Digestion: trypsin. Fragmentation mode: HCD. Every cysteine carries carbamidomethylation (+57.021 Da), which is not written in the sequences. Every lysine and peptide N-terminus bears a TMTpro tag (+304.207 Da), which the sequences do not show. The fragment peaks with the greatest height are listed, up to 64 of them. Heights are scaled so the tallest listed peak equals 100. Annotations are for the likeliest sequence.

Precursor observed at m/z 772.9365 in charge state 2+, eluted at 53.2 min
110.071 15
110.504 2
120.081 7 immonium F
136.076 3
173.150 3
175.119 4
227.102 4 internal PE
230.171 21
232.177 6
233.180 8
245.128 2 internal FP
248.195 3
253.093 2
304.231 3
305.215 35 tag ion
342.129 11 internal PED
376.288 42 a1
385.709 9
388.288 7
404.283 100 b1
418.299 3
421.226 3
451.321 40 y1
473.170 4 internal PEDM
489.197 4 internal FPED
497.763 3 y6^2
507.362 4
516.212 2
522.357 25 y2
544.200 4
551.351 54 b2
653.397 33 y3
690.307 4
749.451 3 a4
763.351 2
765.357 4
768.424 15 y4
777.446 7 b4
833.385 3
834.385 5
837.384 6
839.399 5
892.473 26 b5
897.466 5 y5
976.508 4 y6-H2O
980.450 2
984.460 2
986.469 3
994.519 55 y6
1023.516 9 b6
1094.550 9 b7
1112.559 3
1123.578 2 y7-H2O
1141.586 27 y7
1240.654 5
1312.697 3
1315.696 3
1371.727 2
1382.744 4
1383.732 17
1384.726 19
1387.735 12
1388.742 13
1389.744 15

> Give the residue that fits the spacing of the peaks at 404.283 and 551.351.
Subtraction gives 147.068, which matches the residue mass of phenylalanine (F) (147.068).

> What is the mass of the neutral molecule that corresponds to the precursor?
Mass (neutral) 1543.858 Da, computed as (m/z − 1.00728) × 2.

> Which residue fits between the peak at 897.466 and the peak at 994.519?
The gap amounts to 97.053; the matching residue is proline (P) at residue mass 97.053.

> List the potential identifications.
VFPEDMAK
Chance of being right: 0.99

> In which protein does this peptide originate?
Mediator of RNA polymerase II transcription subunit 10 (MED10, Q9BTT4), residues 116 to 123.

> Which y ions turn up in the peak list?
y1, y2, y3, y4, y5, y6 and y7.

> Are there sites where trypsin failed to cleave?
No missed sites.

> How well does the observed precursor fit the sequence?
Calculated m/z: 772.9355; error: +1.2 ppm.